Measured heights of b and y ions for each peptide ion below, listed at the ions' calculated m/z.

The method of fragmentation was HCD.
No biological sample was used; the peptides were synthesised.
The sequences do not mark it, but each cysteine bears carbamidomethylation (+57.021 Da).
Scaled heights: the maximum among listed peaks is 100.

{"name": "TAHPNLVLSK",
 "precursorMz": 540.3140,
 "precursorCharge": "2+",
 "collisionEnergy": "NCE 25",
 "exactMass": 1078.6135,
 "data": [[147.113, 7, "y1"], [173.092, 3, "b2"], [234.145, 12, "y2"], [310.151, 56, "b3"], [347.229, 6, "y3"], [367.203, 1, "b7^2"], [385.742, 2, "y7^2"], [407.204, 1, "b4"], [423.745, 1, "b8^2"], [446.297, 2, "y4"], [454.272, 100, "y8^2"], [467.261, 1, "b9^2"], [489.790, 6, "y9^2"], [521.247, 1, "b5"], [559.381, 1, "y5"], [634.331, 4, "b6"], [673.424, 2, "y6"], [733.399, 8, "b7"], [770.477, 78, "y7"], [846.483, 9, "b8"], [907.536, 5, "y8"], [933.515, 4, "b9"]]}

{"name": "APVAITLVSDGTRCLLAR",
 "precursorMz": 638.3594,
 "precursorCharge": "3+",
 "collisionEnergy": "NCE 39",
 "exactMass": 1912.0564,
 "data": [[169.097, 38, "b2"], [175.119, 34, "y1"], [246.156, 4, "y2"], [268.166, 49, "b3"], [339.203, 22, "b4"], [359.240, 3, "y3"], [472.324, 2, "y4"], [473.766, 100, "y8^2"], [531.280, 3, "y9^2"], [574.796, 8, "y10^2"], [624.330, 15, "y11^2"], [632.355, 7, "y5"], [680.872, 20, "y12^2"], [731.396, 70, "y13^2"], [787.938, 41, "y14^2"], [823.456, 85, "y15^2"], [872.991, 38, "y16^2"], [921.517, 5, "y17^2"], [946.525, 3, "y8"], [1061.552, 1, "y9"], [1148.584, 1, "y10"], [1247.652, 1, "y11"]]}

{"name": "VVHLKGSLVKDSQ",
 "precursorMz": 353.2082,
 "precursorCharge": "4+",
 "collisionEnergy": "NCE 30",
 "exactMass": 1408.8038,
 "data": [[147.076, 30, "y1"], [199.144, 51, "b2"], [212.139, 5, "b6^3"], [234.108, 10, "y2"], [336.203, 100, "b3"], [361.221, 15, "b7^2"], [417.763, 34, "b8^2"], [421.919, 10, "b12^3"], [437.586, 4, "y12^3"], [449.287, 31, "b4"], [467.298, 11, "b9^2"], [477.230, 82, "y4"], [576.299, 11, "y5"], [577.382, 10, "b5"], [634.404, 17, "b6"], [721.436, 16, "b7"], [834.520, 17, "b8"], [933.588, 6, "b9"]]}

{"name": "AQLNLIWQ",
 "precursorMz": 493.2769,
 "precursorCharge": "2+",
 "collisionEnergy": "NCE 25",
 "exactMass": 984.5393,
 "data": [[147.076, 100, "y1"], [200.103, 17, "b2"], [333.156, 99, "y2"], [427.230, 15, "b4"], [446.240, 15, "y3"], [540.314, 42, "b5"], [653.398, 34, "b6"]]}

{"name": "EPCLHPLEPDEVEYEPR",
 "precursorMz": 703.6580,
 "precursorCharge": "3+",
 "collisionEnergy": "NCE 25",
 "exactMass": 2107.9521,
 "data": [[175.119, 4, "y1"], [272.172, 37, "y2"], [282.642, 1, "y4^2"], [347.164, 1, "y5^2"], [396.698, 10, "y6^2"], [401.214, 20, "y3"], [424.210, 1, "b7^2"], [488.731, 1, "b8^2"], [564.278, 62, "y4"], [567.259, 76, "y9^2"], [594.771, 2, "b10^2"], [631.780, 2, "y10^2"], [637.276, 5, "b5"], [659.293, 3, "b11^2"], [693.320, 100, "y5"], [708.827, 3, "b12^2"], [736.849, 7, "y12^2"], [773.348, 1, "b13^2"], [792.389, 32, "y6"], [805.378, 2, "y13^2"], [847.413, 2, "b7"], [854.880, 1, "b14^2"], [861.920, 1, "y14^2"], [921.431, 15, "y7"], [941.936, 4, "y15^2"], [976.456, 11, "b8"], [990.462, 2, "y16^2"], [1036.458, 12, "y8"], [1133.511, 25, "y9"], [1188.535, 1, "b10"], [1262.554, 2, "y10"], [1317.578, 3, "b11"], [1472.690, 2, "y12"]]}

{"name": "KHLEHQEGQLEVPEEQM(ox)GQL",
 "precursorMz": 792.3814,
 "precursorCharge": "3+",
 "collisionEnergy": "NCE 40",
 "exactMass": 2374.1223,
 "data": [[132.102, 17, "y1"], [260.160, 10, "y2"], [266.161, 25, "b2"], [317.182, 6, "y3"], [379.245, 15, "b3"], [387.206, 13, "b6^2"], [451.728, 13, "b7^2"], [480.238, 45, "b8^2"], [508.288, 12, "b4"], [544.268, 100, "b9^2"], [600.810, 46, "b10^2"], [645.347, 32, "b5"], [665.331, 62, "b11^2"], [714.865, 22, "b12^2"], [773.405, 19, "b6"], [902.448, 18, "b7"], [959.469, 24, "b8"], [1087.528, 22, "b9"], [1200.612, 8, "b10"], [1329.655, 15, "b11"], [1428.723, 8, "b12"]]}

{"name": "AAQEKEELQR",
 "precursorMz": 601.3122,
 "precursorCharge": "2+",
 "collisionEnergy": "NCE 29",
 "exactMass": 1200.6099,
 "data": [[143.081, 17, "b2"], [175.119, 41, "y1"], [271.140, 39, "b3"], [400.183, 18, "b4"], [416.262, 17, "y3"], [530.275, 58, "y8^2"], [545.304, 42, "y4"], [565.794, 72, "y9^2"], [674.347, 71, "y5"], [802.442, 78, "y6"], [931.484, 100, "y7"], [1059.543, 13, "y8"]]}